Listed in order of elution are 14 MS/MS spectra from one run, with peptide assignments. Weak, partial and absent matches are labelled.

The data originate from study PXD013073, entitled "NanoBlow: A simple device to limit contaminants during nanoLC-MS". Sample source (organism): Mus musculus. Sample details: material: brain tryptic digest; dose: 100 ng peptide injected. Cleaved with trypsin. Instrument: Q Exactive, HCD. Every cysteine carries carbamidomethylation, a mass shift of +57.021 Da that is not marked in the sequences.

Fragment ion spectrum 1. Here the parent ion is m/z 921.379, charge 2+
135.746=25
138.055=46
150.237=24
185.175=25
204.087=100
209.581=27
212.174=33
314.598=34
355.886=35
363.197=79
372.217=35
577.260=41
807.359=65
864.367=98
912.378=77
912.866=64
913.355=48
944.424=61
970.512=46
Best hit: DSEGWDHAHGGGTGDTSR (tentative)
Identified fragments:
- 363.197: y_3
- 807.359: y_9
- 912.378: prec-H2O²⁺
- 912.866: prec-NH3²⁺
- 944.424: y_10

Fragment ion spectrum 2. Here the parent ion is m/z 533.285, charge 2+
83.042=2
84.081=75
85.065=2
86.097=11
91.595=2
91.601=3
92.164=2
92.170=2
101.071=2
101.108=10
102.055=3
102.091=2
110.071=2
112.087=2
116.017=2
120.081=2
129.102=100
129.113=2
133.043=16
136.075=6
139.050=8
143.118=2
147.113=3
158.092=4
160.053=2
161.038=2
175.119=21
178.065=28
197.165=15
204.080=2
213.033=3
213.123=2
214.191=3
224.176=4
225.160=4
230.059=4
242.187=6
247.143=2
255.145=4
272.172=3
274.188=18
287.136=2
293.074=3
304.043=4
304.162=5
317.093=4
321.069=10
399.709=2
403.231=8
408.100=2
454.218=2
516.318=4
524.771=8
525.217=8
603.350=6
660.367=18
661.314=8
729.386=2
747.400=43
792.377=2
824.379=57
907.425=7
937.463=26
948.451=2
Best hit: KIYEEEVR (firm)
Formula: C47H76N12O16; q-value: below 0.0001; Protein's organism: Mus musculus; Order not fixed by the main ion series: none
Identified fragments:
- 84.081: imm. K-NH3
- 86.097: imm. L/I
- 101.108: a_1
- 102.055: imm. E
- 112.087: imm. R-NH3
- 129.113: imm. R
- 136.075: imm. Y
- 158.092: y_1-NH3
- 175.119: y_1
- 214.191: a_2
- 224.176: b_2-H2O
- 225.160: b_2-NH3
- 242.187: b_2
- 274.188: y_2
- 403.231: y_3
- 524.771: prec-NH3²⁺
- 661.314: y_5
- 792.377: b_6
- 824.379: y_6
- 937.463: y_7
Likely co-fragmented peptide: CCSGSLVER, charge 2, m/z 534.24; its peaks: y_2 304.162, b_2 321.069, b_3 408.100, y_4 516.318, y_5 603.350, y_6 660.367, y_7 747.400

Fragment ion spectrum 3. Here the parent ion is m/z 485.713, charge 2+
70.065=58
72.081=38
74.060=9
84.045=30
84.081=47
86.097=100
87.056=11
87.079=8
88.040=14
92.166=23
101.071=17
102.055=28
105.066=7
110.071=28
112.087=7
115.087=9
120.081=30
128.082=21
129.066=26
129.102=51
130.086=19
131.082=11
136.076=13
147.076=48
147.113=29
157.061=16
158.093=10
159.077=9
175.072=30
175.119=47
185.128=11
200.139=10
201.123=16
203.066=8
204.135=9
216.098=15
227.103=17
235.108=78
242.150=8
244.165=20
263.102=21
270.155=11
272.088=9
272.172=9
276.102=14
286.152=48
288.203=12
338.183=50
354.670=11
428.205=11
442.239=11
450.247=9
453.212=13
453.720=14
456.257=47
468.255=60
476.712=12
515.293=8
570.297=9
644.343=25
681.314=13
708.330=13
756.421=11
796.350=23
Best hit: SSDDIDYR (firm)
Formula: C39H59N11O18; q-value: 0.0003; Protein's organism: Mus musculus; Order not fixed by the main ion series: D3-I5
Identified fragments:
- 86.097: imm. L/I
- 88.040: imm. D
- 112.087: imm. R-NH3
- 136.076: imm. Y
- 147.076: a_2
- 157.061: b_2-H2O
- 158.093: y_1-NH3
- 175.072: b_2
- 175.119: y_1
- 272.088: b_3-H2O
- 338.183: y_2
- 453.212: y_3
- 796.350: y_6

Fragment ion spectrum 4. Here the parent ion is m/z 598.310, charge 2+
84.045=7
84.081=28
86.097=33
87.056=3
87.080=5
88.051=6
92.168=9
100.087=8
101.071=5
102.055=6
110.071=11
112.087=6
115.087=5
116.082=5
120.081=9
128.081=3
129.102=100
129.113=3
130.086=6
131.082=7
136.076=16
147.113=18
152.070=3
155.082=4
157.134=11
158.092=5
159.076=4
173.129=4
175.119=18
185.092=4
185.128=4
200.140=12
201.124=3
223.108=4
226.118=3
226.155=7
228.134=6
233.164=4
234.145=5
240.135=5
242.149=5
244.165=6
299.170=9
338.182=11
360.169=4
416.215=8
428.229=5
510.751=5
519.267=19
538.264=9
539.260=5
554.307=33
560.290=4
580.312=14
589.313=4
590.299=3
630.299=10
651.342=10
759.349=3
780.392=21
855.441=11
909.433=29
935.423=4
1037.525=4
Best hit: SAKEEIAEYR (good)
Formula: C51H82N14O19; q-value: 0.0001; Protein's organism: Mus musculus; Order not fixed by the main ion series: S1-A2, A7-E8
Identified fragments:
- 84.045: imm. E-H2O
- 84.081: imm. K-NH3
- 86.097: imm. L/I
- 102.055: imm. E
- 112.087: imm. R-NH3
- 129.113: imm. R
- 131.082: a_2
- 136.076: imm. Y
- 158.092: y_1-NH3
- 159.076: b_2
- 175.119: y_1
- 338.182: y_2
- 416.215: b_4
- 510.751: y_8-NH3²⁺
- 519.267: y_8²⁺
- 538.264: y_4
- 651.342: y_5
- 780.392: y_6
- 909.433: y_7
- 1037.525: y_8

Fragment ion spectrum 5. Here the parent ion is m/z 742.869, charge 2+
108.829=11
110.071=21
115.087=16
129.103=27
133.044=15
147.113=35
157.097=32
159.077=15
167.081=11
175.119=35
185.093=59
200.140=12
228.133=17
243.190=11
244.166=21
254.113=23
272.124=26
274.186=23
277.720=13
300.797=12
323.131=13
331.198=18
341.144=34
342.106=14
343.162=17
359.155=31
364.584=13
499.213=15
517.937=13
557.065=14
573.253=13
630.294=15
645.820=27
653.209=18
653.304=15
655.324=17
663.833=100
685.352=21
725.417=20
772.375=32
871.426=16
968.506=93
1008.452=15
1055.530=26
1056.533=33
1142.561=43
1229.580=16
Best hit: GTPSSSPVSPQESPK (firm)
Formula: C62H101N17O25; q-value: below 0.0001; Protein's organism: Mus musculus; Order not fixed by the main ion series: G1-T2, P3-S4, P7-S9, P10-E12
Identified fragments:
- 129.103: y_1-H2O
- 147.113: y_1
- 157.097: internal PS-CO
- 159.077: b_2
- 167.081: internal PS-H2O
- 185.093: internal PS
- 228.133: a_3
- 244.166: y_2
- 254.113: internal PSS-H2O
- 272.124: internal PSS
- 331.198: y_3
- 343.162: b_4
- 359.155: internal PSSS
- 499.213: b_6-H2O
- 655.324: y_13-NH3²⁺
- 663.833: y_13²⁺
- 685.352: y_6
- 968.506: y_9
- 1055.530: y_10
- 1056.533: y_10 13C
- 1142.561: y_11

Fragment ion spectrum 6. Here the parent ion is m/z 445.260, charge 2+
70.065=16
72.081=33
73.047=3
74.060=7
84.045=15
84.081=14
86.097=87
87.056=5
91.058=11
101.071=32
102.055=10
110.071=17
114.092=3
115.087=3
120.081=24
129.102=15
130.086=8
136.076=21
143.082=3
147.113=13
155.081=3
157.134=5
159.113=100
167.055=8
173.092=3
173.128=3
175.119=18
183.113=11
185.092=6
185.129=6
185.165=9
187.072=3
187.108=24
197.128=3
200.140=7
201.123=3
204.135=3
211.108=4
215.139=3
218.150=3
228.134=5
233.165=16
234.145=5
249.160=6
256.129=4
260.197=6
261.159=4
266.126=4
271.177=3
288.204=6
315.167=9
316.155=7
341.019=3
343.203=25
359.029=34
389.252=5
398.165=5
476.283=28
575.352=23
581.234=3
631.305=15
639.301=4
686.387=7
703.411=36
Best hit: SVQVSTLR (firm)
Formula: C37H68N12O13; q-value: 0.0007; Protein's organism: Mus musculus; Order not fixed by the main ion series: S1-V2
Identified fragments:
- 72.081: imm. V
- 74.060: imm. T
- 84.045: imm. Q-NH3
- 86.097: imm. L/I
- 101.071: imm. Q
- 159.113: a_2
- 175.119: y_1
- 187.108: b_2
- 197.128: internal TL-H2O
- 200.140: internal VQ-CO
- 215.139: internal TL
- 228.134: internal VQ
- 271.177: y_2-NH3
- 288.204: y_2
- 315.167: b_3
- 343.203: y_6-H2O²⁺
- 389.252: y_3
- 476.283: y_4
- 575.352: y_5
- 686.387: y_6-NH3
- 703.411: y_6

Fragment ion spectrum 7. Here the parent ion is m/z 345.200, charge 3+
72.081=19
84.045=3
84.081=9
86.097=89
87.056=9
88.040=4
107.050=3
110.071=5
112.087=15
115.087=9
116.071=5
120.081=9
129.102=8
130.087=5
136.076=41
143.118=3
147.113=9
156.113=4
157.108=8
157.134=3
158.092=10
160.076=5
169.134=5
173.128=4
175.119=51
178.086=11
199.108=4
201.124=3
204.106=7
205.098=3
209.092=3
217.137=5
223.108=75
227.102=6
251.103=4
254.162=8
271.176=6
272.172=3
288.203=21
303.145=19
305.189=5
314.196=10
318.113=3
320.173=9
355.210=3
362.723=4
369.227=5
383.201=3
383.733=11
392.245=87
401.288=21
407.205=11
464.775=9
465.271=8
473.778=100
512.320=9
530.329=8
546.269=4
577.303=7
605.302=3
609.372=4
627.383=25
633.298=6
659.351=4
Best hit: SYRPELIR (firm)
Formula: C46H76N14O13; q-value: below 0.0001; Protein's organism: Mus musculus; Order not fixed by the main ion series: none
Identified fragments:
- 84.045: imm. E-H2O
- 86.097: imm. L/I
- 112.087: imm. R-NH3
- 136.076: imm. Y
- 157.108: y_1-H2O
- 158.092: y_1-NH3
- 175.119: y_1
- 199.108: internal PE-CO
- 204.106: b_3²⁺
- 209.092: internal PE-H2O
- 223.108: a_2
- 227.102: internal PE
- 251.103: b_2
- 254.162: internal RP
- 271.176: y_2-NH3
- 288.203: y_2
- 305.189: y_5-H2O²⁺
- 314.196: y_5²⁺
- 320.173: internal YR
- 383.201: internal RPE
- 383.733: y_6-NH3²⁺
- 392.245: y_6²⁺
- 401.288: y_3
- 407.205: b_3
- 464.775: y_7-H2O²⁺
- 473.778: y_7²⁺
- 512.320: y_4-H2O
- 530.329: y_4
- 546.269: internal YRPE
- 605.302: a_5
- 609.372: y_5-H2O
- 627.383: y_5
- 633.298: b_5

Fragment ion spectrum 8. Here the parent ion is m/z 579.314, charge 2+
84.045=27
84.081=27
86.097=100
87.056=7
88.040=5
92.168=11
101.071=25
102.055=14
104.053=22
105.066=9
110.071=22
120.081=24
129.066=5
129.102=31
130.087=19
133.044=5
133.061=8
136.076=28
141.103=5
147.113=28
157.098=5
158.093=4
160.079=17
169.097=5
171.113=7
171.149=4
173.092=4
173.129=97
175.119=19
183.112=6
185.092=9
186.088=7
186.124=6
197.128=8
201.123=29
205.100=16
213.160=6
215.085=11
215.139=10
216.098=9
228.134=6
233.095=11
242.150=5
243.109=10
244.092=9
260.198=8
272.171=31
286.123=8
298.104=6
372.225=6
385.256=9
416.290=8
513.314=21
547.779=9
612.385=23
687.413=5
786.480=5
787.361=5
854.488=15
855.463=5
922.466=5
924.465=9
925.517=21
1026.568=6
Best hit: MTANQVQIPR (firm)
Formula: C48H84N16O15S; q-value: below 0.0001; Protein's organism: Mus musculus; Order not fixed by the main ion series: N4-Q5
Identified fragments:
- 84.045: imm. Q-NH3
- 86.097: imm. L/I
- 87.056: imm. N
- 101.071: imm. Q
- 104.053: imm. M
- 158.093: y_1-NH3
- 175.119: y_1
- 205.100: a_2
- 215.085: b_2-H2O
- 233.095: b_2
- 272.171: y_2
- 286.123: b_3-H2O
- 385.256: y_3
- 513.314: y_4
- 612.385: y_5
- 854.488: y_7
- 925.517: y_8
- 1026.568: y_9

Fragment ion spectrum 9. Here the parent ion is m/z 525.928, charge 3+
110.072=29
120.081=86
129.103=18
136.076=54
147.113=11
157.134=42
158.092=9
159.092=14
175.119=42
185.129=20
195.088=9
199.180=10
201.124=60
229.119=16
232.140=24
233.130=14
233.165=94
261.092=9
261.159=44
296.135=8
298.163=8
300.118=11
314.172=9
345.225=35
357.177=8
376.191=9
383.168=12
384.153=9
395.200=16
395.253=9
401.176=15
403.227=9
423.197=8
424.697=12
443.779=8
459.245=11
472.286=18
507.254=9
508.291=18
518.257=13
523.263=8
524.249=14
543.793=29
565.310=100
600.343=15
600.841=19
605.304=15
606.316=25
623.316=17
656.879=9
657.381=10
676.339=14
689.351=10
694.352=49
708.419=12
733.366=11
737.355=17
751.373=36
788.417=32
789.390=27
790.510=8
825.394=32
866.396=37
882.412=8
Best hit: DLGHTVQMEGYLGR (firm)
Formula: C67H106N20O22S; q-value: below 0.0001; Protein's organism: Mus musculus; Order not fixed by the main ion series: D1-L2, G3-H4
Identified fragments:
- 110.072: imm. H
- 136.076: imm. Y
- 158.092: y_1-NH3
- 175.119: y_1
- 195.088: internal GH
- 201.124: a_2
- 229.119: b_2
- 232.140: y_2
- 261.092: internal ME
- 296.135: internal GHT
- 345.225: y_3
- 376.191: b_7²⁺
- 423.197: b_4
- 508.291: y_4
- 524.249: b_5
- 565.310: y_5
- 605.304: b_6-H2O
- 623.316: b_6
- 676.339: y_6-H2O
- 694.352: y_6
- 733.366: b_7-H2O
- 751.373: b_7
- 825.394: y_7
- 882.412: b_8

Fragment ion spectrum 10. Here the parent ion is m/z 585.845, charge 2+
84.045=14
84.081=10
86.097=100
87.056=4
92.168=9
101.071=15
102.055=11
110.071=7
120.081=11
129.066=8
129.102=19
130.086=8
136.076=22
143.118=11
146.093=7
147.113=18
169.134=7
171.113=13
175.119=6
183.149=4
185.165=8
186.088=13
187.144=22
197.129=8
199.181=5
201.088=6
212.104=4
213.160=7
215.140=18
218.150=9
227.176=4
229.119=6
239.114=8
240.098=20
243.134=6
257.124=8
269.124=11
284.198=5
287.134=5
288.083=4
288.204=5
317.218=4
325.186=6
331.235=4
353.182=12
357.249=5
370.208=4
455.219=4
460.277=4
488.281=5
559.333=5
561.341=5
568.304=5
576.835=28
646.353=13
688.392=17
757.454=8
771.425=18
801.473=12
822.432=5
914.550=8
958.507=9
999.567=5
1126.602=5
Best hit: QQLIEVEIAK (firm)
Formula: C52H91N13O17; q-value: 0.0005; Protein's organism: Mus musculus; Order not fixed by the main ion series: E5-V6
Identified fragments:
- 84.045: imm. E-H2O
- 84.081: imm. K-NH3
- 86.097: imm. L/I
- 101.071: a_1
- 102.055: imm. E
- 129.102: y_1-H2O
- 130.086: y_1-NH3
- 147.113: y_1
- 199.181: internal LI-CO
- 215.140: internal IE-CO
- 218.150: y_2
- 227.176: internal LI
- 229.119: internal EV
- 239.114: b_2-H2O
- 240.098: b_2-NH3
- 243.134: internal IE
- 257.124: b_2
- 331.235: y_3
- 353.182: b_3-NH3
- 370.208: b_3
- 460.277: y_4
- 576.835: prec-H2O²⁺
- 688.392: y_6
- 801.473: y_7
- 822.432: b_7-H2O
- 914.550: y_8

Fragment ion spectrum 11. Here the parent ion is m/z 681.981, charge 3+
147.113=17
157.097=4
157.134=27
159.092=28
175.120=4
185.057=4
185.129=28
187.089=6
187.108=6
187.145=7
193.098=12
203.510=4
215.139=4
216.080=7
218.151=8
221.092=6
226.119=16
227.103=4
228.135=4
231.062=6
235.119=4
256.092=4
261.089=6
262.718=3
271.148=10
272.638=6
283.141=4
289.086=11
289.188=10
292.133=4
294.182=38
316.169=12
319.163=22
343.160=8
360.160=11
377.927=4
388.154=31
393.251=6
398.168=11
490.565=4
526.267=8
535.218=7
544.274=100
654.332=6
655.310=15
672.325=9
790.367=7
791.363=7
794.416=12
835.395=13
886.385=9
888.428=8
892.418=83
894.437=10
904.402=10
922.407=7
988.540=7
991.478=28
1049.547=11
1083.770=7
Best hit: ALMMESGTTMVGYQPQGDK (firm)
Formula: C85H138N22O30S3; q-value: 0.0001; Protein's organism: Mus musculus; Order not fixed by the main ion series: A1-L2, M4-T9, P15-Q16, G17-D18
Identified fragments:
- 147.113: y_1
- 157.097: internal VG
- 157.134: a_2
- 185.129: b_2
- 193.098: internal GY-CO
- 221.092: internal GY
- 226.119: internal QP
- 261.089: internal ME
- 272.638: y_5²⁺
- 283.141: internal PQG
- 316.169: b_3
- 319.163: y_3
- 398.168: internal PQGD
- 526.267: y_5-H2O
- 544.274: y_5
- 655.310: y_6-NH3
- 672.325: y_6
- 790.367: y_15-H2O²⁺
- 835.395: y_7
- 892.418: y_8
- 904.402: b_9-H2O
- 922.407: b_9
- 991.478: y_9

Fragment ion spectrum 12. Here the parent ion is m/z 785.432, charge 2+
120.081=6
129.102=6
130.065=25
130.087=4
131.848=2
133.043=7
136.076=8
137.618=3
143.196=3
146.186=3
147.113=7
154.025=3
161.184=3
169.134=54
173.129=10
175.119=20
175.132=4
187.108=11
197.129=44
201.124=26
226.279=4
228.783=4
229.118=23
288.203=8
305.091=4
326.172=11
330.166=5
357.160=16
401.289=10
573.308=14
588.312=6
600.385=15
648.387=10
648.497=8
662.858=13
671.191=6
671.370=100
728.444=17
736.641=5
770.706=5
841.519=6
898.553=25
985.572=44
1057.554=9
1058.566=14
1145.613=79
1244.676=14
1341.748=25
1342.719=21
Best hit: VEPVCSGLQAQILR (firm)
Formula: C67H116N20O21S; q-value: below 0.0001; Protein's organism: Mus musculus; Order not fixed by the main ion series: V1-E2, A10-Q11
Identified fragments:
- 133.043: imm. C(cam)
- 169.134: internal PV-CO
- 175.119: y_1
- 197.129: internal PV
- 201.124: a_2
- 229.118: b_2
- 288.203: y_2
- 305.091: internal CSG
- 326.172: b_3
- 357.160: internal PVC
- 401.289: y_3
- 573.308: y_10²⁺
- 600.385: y_5
- 662.858: y_12-NH3²⁺
- 671.370: y_12²⁺
- 728.444: y_6
- 841.519: y_7
- 898.553: y_8
- 985.572: y_9
- 1145.613: y_10
- 1244.676: y_11
- 1341.748: y_12

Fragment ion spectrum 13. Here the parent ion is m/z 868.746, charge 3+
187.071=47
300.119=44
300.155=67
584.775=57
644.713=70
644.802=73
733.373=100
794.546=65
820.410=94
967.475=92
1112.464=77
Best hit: EGLLPASDQEAGGPSDIFSSSSPLDK (tentative)
Identified fragments:
- 187.071: b_2
- 300.119: internal PSD
- 300.155: b_3
- 733.373: y_7
- 820.410: y_8
- 967.475: y_9

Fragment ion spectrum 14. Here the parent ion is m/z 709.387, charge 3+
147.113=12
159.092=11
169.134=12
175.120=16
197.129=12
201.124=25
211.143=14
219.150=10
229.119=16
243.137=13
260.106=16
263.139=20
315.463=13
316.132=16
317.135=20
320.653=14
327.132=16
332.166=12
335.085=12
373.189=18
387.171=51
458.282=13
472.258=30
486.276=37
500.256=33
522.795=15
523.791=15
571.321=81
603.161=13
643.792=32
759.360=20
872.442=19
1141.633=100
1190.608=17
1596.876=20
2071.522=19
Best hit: IGMAIPAM[Oxidation]AIPPVIMNTLEK (good)
Formula: C95H164N22O26S3; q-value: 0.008; Protein's organism: Mus musculus; Order not fixed by the main ion series: I1-A4, P6-A9, P12-E19
Identified fragments:
- 147.113: y_1
- 260.106: internal GMA
- 316.132: internal PAM[Oxidation]
- 332.166: internal M[Oxidation]AI
- 373.189: b_4
- 387.171: internal PAM[Oxidation]A
- 458.282: a_5
- 486.276: b_5
- 500.256: internal PAM[Oxidation]AI
- 522.795: y_9²⁺
- 571.321: y_10²⁺
- 872.442: b_9
- 1141.633: y_10